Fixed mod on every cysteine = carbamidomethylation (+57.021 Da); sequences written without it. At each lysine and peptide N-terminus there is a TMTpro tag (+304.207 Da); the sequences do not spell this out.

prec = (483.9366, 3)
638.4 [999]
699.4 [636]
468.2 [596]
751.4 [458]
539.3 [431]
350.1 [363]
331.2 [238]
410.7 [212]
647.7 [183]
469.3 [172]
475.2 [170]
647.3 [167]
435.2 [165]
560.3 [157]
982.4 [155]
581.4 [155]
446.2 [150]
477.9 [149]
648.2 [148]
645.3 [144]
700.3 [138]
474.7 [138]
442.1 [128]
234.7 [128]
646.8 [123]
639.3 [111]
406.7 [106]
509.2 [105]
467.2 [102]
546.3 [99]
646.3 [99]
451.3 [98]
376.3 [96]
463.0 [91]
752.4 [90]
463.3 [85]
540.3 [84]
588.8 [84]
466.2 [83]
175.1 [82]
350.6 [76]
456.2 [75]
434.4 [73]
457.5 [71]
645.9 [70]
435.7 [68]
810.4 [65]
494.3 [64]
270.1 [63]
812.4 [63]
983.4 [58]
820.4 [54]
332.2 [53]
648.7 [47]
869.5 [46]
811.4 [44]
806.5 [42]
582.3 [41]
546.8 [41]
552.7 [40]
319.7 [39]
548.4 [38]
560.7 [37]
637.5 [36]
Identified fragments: {"y1": 175.1, "y4++ or b1++": 234.7, "y5++": 270.1, "y3": 331.2, "y6++": 350.1, "y7++": 406.7, "y8++": 435.2, "b5++": 456.2, "y4 or b1": 468.2, "prec-H2O+++": 477.9, "y5": 539.3, "y5 iso1": 540.3, "b7++": 560.3, "b2": 581.4, "b2 iso1": 582.3, "b8++": 588.8, "b9++ or b3": 638.4, "y6": 699.4, "y6 iso1": 700.3, "b4": 751.4, "b4 iso1": 752.4, "y7": 812.4, "y8": 869.5, "y9 or b6": 982.4}
ID: YLGICAHGVR (prob. 99%)
Backbone bonds with an ion: 7 of 9
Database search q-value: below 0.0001
Taxon: Streptomyces formicae
Measured neutral mass: 1448.788 Da
Stretches of unproven order: Y1-L2, A6-H7

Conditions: Taxonomy: Streptomyces formicae. The sample: material: whole-cell biomass; medium: SFM agar; time: 5 days growth. The proteins were cleaved with trypsin. Fragmentation was carried out by CID, with Orbitrap Eclipse as the instrument. The fragment scans are low resolution (about ±0.5 m/z).